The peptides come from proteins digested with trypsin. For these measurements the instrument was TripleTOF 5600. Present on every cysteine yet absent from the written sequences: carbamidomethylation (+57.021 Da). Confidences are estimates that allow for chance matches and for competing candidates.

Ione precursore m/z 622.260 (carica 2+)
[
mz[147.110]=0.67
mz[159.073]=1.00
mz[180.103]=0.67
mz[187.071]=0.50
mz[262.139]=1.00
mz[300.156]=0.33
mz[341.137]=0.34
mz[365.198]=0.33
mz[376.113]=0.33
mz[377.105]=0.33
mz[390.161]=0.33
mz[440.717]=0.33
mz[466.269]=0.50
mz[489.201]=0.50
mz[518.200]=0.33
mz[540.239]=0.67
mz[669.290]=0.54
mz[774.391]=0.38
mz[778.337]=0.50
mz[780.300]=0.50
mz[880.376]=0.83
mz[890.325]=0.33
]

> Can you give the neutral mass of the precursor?
Computed: 1242.505 Da. Method: (m/z − 1.00728) × 2.

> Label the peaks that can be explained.
| m/z | ion |
|---|---|
| 147.110 | y(1) +K |
| 262.139 | y(2) +D |
| 540.239 | y(4) +YD |
| 187.071 | b(2) +DA |
| 300.156 | b(3) +L |
| 780.300 | y(6)-NH3 |
| 390.161 | y(6)-H2O²⁺ |

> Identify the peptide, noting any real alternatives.
DALM[Oxidation]QEYDDK (99%)

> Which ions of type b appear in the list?
b2 and b3.

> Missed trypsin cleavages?
Missed sites: 0.

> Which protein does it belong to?
Aminopeptidase N (pepN, P04825), residues 729 to 738.